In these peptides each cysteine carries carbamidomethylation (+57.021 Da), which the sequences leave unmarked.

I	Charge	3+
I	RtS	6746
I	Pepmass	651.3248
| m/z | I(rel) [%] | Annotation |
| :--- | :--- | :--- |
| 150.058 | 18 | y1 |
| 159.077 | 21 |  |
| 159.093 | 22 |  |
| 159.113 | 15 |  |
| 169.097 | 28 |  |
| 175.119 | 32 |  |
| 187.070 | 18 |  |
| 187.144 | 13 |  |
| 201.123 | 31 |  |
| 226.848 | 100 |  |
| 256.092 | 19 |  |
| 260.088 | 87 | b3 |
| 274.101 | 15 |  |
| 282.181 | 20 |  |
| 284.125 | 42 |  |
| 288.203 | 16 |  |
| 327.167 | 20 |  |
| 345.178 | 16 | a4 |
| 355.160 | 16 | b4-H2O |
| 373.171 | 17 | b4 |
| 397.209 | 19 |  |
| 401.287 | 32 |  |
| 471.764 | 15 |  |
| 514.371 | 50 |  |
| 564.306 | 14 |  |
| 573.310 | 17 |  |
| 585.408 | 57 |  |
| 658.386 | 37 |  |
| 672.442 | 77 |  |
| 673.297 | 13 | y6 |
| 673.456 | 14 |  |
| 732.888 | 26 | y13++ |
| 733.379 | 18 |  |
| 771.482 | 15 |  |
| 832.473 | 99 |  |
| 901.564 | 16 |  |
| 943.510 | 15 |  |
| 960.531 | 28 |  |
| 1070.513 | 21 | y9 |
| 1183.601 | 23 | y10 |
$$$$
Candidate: SGDIDPAIIFHLHDTLGM (prob. 90%)
Error: +0.8 ppm | Backbone bonds with an ion: 7 of 17 | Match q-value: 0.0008 | From protein: Acetate kinase (ackA, P0A6A5) | Location: 244-261 | Species: Escherichia coli | Order not shown by the fragments: S1-D3, P6-I8, F10-L12, H13-G17

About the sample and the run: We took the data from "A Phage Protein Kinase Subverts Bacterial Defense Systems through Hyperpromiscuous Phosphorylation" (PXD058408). The sample analysed here came from Escherichia coli. Experimental condition: material: cells. Digestion protease: trypsin. Fragmentation type: HCD.